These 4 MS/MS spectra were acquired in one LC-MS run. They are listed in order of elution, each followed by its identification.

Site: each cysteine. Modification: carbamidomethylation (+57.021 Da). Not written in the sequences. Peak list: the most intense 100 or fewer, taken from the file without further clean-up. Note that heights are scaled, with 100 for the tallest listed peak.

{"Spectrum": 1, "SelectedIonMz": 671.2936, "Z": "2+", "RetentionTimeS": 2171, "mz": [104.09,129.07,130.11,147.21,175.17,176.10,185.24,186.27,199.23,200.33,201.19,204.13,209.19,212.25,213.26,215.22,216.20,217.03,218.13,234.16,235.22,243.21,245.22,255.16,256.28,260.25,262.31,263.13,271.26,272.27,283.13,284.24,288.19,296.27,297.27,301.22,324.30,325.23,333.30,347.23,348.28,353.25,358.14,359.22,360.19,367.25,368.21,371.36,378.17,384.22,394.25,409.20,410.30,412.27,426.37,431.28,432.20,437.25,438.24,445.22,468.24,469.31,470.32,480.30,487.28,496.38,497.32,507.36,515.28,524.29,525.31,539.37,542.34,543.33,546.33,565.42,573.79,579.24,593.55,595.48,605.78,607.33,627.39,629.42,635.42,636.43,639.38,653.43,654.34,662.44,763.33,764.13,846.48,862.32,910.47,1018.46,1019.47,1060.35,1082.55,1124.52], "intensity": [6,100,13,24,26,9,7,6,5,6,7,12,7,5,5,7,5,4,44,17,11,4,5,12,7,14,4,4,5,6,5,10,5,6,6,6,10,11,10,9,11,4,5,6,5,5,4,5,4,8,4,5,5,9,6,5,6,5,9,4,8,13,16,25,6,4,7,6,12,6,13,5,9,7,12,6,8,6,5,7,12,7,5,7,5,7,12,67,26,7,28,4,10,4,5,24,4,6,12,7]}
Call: MKGDM(+15.99)PADFDAK
Reliability: confident
Cleavages seen: 9 of 11
Residues whose order the peaks leave open: G3-D4, P6-A7
What each peak is:
ion	m/z
y1-H2O	129.07
y2	218.13
y7	763.33
y4	480.30
y1	147.21
b2	260.25
y10	1082.55
y11++	605.78
y3	333.30
y5	595.48
y2-NH3	201.19
b10	1124.52
b4	432.20
b5	579.24
y8	910.47
b8	862.32
b2-NH3	243.21

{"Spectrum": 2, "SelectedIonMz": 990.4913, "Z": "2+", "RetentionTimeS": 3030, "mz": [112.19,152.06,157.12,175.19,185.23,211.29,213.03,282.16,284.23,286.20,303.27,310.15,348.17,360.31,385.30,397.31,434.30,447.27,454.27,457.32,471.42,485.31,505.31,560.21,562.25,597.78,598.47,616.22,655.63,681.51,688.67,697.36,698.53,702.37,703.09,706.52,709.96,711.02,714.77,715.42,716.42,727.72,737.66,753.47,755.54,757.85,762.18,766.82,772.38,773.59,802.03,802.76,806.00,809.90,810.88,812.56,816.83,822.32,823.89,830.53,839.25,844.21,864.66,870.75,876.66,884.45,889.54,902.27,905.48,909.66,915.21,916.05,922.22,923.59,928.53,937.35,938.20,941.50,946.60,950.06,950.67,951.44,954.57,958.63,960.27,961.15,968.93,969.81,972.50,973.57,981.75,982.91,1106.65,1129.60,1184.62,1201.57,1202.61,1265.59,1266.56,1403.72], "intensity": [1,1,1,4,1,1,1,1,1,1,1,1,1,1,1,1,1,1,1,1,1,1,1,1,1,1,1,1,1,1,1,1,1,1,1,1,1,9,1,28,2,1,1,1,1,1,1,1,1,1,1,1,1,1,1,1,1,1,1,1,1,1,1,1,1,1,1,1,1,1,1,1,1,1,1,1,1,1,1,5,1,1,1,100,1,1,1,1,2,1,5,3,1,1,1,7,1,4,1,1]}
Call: LVM(+15.99)AEPEAHRDPLAMQR
Reliability: fairly confident
Cleavages seen: 3 of 16
Residues whose order the peaks leave open: L1-E5, P6-D11, P12-Q16
What each peak is:
ion	m/z
y6	715.42
y12++	711.02
precursor-H2O++	981.75
y1	175.19
b11	1265.59
y6 isotope	716.42
b11 isotope	1266.56

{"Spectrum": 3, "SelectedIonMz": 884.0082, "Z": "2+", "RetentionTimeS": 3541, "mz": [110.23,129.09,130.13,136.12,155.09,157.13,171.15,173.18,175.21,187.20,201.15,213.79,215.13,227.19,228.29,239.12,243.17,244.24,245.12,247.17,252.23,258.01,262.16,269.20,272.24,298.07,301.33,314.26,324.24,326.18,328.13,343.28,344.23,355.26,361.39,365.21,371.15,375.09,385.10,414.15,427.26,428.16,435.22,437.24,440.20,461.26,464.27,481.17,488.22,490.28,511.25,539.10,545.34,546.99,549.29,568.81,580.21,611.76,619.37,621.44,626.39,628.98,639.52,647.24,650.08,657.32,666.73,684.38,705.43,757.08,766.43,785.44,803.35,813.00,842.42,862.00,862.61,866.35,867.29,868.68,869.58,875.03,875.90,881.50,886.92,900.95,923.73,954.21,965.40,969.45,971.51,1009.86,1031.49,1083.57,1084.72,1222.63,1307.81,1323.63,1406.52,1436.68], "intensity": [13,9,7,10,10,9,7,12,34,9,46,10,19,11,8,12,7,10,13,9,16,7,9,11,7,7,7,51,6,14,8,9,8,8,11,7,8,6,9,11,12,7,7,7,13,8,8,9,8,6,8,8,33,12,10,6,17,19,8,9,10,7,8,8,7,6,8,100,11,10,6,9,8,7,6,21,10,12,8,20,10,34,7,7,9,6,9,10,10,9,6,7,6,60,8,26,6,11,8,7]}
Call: SILITRPSPAGEALVSR
Reliability: confident
Cleavages seen: 7 of 16
Residues whose order the peaks leave open: S1-I2, T5-R6, P7-E12, A13-V15
What each peak is:
ion	m/z
b6	684.38
y11	1083.57
b3	314.26
b2	201.15
precursor-H2O++	875.03
y1	175.21
y5	545.34
b12	1222.63
y2-NH3	245.12
a2	173.18
b4	427.26
y8-NH3	785.44
y2	262.16
y1-H2O	157.13
y11 isotope	1084.72
y9-H2O	881.50
y6-NH3	657.32

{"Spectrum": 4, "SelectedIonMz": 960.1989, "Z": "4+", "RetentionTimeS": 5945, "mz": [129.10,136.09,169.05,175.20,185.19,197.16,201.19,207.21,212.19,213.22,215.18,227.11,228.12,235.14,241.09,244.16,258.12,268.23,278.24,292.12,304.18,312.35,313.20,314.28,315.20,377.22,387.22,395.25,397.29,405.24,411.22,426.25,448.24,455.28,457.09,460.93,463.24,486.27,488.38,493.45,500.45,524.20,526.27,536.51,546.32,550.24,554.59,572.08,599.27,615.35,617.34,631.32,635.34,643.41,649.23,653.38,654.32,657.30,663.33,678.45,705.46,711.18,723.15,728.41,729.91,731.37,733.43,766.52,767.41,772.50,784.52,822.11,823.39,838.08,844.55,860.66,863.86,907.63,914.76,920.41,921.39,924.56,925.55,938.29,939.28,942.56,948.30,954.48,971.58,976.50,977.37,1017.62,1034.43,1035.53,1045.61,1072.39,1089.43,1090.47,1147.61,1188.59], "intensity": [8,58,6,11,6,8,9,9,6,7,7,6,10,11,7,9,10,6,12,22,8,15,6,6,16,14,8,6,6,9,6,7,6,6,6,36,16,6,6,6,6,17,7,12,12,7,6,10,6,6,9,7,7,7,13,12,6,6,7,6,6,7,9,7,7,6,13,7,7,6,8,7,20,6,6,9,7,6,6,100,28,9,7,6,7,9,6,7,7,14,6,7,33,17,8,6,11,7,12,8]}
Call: AYGINDVQDIVYNPSYDTLYQEELNPGLEGYER
Reliability: confident
Cleavages seen: 16 of 32
Residues whose order the peaks leave open: A1-Y2, N5-V7, Q8-D9, Y12-E23, G30-Y31
What each peak is:
ion	m/z
y8	920.41
immonium Y	136.09
y8++	460.93
y9	1034.43
y8 isotope	921.39
b3	292.12
y7	823.39
y4	524.20
y9 isotope	1035.53
a4	377.22
b9	976.50
b7	733.43
y10	1147.61
y5	653.38
y1	175.20
b2	235.14
b10	1089.43
a2	207.21
b4	405.24
b6-NH3	617.34
b11	1188.59
y2	304.18
b4-H2O	387.22
y6	766.52
b10 isotope	1090.47
y5-H2O	635.34
y5 isotope	654.32
b9 isotope	977.37

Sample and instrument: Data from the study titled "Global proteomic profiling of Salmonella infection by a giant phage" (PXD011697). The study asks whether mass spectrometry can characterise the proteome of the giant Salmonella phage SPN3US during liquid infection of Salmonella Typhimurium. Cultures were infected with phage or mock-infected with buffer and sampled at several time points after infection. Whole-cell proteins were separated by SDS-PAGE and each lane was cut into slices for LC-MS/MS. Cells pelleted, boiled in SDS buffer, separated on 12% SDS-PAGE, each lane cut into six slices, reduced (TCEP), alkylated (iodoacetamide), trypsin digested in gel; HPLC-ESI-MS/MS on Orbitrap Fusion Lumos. The sample: organism: Salmonella enterica serovar Typhimurium; material: cells; medium: M9CA medium with glucose. Protease used: trypsin. What were the spectra measured on? Orbitrap Fusion Lumos. Fragment m/z values are accurate only to about 0.5.